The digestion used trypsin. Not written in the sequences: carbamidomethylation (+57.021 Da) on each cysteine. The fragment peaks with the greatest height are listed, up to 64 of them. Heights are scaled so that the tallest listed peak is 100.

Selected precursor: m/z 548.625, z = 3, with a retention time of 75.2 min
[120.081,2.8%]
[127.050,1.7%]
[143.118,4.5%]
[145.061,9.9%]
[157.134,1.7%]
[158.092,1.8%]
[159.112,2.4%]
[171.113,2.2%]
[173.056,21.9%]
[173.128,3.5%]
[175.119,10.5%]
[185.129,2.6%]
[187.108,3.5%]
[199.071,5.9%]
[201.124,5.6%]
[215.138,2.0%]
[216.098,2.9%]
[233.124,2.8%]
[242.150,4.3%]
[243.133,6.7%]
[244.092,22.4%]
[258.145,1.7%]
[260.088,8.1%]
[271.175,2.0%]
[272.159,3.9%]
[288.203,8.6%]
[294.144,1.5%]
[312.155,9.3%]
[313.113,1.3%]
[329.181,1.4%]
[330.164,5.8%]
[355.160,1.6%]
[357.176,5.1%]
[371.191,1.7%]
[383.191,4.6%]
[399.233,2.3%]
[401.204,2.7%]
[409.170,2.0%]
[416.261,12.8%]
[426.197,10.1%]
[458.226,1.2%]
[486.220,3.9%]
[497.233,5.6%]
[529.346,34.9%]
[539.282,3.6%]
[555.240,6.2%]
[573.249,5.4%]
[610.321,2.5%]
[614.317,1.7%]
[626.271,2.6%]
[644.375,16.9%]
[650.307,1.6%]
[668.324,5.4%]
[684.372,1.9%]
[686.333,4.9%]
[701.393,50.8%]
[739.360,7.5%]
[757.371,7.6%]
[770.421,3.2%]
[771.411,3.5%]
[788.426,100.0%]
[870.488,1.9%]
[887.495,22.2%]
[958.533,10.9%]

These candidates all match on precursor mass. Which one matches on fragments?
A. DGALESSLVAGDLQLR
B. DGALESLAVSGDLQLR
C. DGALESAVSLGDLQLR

Option B, DGALESLAVSGDLQLR. How many b and y ions match? 11 for A, 16 for B and 11 for C.

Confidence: near certain
Labelled peaks:
175.12 → y1
288.20 → y2
416.26 → y3
529.35 → y4
644.38 → y5
701.39 → y6
788.43 → y7
887.50 → y8
958.53 → y9
173.06 → b2
244.09 → b3
357.18 → b4
486.22 → b5
573.25 → b6
686.33 → b7
757.37 → b8
158.09 → y1-NH3
271.18 → y2-NH3
399.23 → y3-NH3
684.37 → y6-NH3
770.42 → y7-H2O
555.24 → b6-H2O
668.32 → b7-H2O
739.36 → b8-H2O
145.06 → a2
216.10 → a3
329.18 → a4
458.23 → a5
143.12 → int AV-CO
157.13 → int AL-CO
159.11 → int VS-CO
171.11 → int AV
173.13 → int SL-CO
185.13 → int AL
187.11 → int VS
201.12 → int SL
215.14 → int LE-CO
242.15 → int LQ
243.13 → int LE
258.15 → int AVS
260.09 → int SGD
272.16 → int SLA
312.16 → int LES-H2O
330.16 → int LES
371.19 → int GALE
401.20 → int ALES